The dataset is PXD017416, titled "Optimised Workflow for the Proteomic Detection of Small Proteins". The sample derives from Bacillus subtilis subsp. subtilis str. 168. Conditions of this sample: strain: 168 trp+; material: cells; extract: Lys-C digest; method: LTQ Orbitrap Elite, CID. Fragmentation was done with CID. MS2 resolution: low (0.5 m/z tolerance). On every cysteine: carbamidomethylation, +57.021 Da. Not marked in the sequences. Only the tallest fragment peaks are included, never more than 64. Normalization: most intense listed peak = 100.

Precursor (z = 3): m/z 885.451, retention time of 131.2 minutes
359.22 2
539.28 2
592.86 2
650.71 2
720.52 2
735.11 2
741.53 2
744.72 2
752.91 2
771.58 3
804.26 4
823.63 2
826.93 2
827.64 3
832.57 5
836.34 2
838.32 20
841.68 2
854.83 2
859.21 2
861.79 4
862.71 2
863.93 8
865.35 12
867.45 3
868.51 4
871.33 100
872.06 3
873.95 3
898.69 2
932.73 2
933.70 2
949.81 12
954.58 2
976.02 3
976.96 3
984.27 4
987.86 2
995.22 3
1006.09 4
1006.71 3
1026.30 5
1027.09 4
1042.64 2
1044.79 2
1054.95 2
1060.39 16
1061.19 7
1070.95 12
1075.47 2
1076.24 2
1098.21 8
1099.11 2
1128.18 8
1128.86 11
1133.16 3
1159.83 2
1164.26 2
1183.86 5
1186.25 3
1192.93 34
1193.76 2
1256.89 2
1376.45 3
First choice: (+43.01)-VKEDELINEIEDYNRVIYQTK (moderate); else VK(+43.01)EDELINEIEDYNRVIYQTK (very low)
Taxon: Bacillus subtilis | Precursor neutral mass: 2653.331 Da
Peaks accounted for (best match): y9++ at 592.86 | y12++ at 771.58 | y15++ at 949.81 | y16++ at 1006.09 | y17++ at 1070.95 | y18++ at 1128.18 | y19++ at 1192.93 | y20++ at 1256.89 | y20+++ at 838.32 | b14-H2O++ at 865.35